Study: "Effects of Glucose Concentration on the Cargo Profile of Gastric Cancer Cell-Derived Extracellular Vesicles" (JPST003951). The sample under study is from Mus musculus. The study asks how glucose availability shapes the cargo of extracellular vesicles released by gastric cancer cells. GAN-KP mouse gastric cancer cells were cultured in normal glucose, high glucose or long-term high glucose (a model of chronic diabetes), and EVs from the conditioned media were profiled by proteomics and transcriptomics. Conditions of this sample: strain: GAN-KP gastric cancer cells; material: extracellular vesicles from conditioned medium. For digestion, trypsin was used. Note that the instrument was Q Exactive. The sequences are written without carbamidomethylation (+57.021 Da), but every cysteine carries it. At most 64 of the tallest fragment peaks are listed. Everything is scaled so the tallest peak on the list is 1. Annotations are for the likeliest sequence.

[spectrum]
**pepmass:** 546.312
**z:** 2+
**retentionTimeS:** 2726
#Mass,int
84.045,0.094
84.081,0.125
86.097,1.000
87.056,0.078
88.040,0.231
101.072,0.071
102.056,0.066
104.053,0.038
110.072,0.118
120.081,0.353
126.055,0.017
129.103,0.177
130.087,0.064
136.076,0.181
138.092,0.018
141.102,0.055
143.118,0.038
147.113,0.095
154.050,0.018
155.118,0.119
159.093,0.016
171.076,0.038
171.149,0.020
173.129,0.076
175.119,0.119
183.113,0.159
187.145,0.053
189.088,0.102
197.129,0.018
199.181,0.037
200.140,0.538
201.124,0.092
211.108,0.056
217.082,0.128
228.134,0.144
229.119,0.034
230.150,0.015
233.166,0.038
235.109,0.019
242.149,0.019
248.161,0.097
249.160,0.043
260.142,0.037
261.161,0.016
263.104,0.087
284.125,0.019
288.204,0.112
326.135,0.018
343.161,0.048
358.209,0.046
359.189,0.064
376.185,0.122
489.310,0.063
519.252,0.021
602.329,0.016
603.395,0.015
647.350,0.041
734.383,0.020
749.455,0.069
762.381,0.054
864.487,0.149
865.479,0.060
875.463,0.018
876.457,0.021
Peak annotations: 147.113 [y1], 248.161 [y2], 489.310 [y4], 749.455 [y6], 864.487 [y7], 228.134 [b2], 343.161 [b3], 129.103 [y1-18], 130.087 [y1-17], 230.150 [y2-18], 358.209 [y3-18], 359.189 [y3-17], 211.108 [b2-17], 326.135 [b3-17], 87.056 [a1], 200.140 [a2], 201.124 [internal LD-28], 229.119 [internal LD], 233.166 [internal FL-28], 235.109 [internal DF-28], 242.149 [internal LQ], 261.161 [internal FL], 263.104 [internal DF], 376.185 [internal LDF], 84.045 [imm(Q-17)], 84.081 [imm(K-17)], 86.097 [imm(L/I)], 88.040 [imm(D)], 101.072 [imm(Q)], 120.081 [imm(F)]
Top hit: NLDFLLQTK (high, 99%)
Modifications: none | Chemical formula: C50H82N12O15 | Calculated mass: 1090.6023 Da | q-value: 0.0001 | Neutral mass: 1090.609 Da